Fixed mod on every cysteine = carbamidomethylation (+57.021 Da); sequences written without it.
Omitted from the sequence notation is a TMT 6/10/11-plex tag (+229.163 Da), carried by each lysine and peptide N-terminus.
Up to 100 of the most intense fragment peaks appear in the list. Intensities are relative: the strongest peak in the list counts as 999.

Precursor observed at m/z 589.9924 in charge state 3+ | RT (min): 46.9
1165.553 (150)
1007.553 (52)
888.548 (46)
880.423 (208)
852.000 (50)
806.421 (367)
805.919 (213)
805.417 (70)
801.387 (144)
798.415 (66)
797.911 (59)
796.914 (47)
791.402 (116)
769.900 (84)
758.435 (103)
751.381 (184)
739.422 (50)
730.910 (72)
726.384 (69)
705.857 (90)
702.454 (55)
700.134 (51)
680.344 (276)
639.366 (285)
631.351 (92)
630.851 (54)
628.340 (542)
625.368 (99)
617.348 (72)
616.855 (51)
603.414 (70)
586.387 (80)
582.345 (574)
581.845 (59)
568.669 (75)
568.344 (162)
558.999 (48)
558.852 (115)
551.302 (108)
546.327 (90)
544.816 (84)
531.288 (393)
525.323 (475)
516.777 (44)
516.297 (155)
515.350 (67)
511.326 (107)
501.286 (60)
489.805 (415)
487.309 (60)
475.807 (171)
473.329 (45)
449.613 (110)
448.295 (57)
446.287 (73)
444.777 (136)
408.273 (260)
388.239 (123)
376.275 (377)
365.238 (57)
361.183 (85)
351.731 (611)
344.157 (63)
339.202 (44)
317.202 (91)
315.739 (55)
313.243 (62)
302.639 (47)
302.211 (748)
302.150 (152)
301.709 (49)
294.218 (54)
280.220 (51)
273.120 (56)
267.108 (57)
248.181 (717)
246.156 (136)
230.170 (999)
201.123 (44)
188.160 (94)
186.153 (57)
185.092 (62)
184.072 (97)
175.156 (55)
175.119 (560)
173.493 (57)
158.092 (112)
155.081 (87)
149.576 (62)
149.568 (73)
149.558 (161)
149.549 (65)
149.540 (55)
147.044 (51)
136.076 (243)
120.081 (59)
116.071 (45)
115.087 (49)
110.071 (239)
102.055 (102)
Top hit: SAYEAELGDARK, probability 99%
Modifications: only the fixed ones | Theoretical neutral mass: 1766.9569 Da | Mass error: -0.8 ppm | Matched intensity: 28% | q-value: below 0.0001 | Order not shown by the fragments: L7-D9, A10-R11
Matched peaks: 230.170 [whole tag] | 302.211 [y3++] | 376.275 [y1] | 680.344 [b4] | 136.076 [Imm-Y] | 880.423 [b6] | 751.381 [b5] | 1165.553 [b9] | 444.777 [y6++] | 388.239 [b2] | 551.302 [b3] | 758.435 [y5-NH3] | 102.055 [Imm-E] | 317.202 [b1] | 544.816 [y8++] | 586.387 [y3-NH3] | 603.414 [y3] | 726.384 [y11++] | 515.350 [y2-NH3] | 888.548 [y6]

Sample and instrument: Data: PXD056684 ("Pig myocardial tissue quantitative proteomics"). Sample from Sus scrofa domesticus. Recorded for this sample: strain: Large White; material: myocardial tissue. Protein cleavage by trypsin. Acquisition details: instrument Orbitrap Fusion, fragmentation HCD.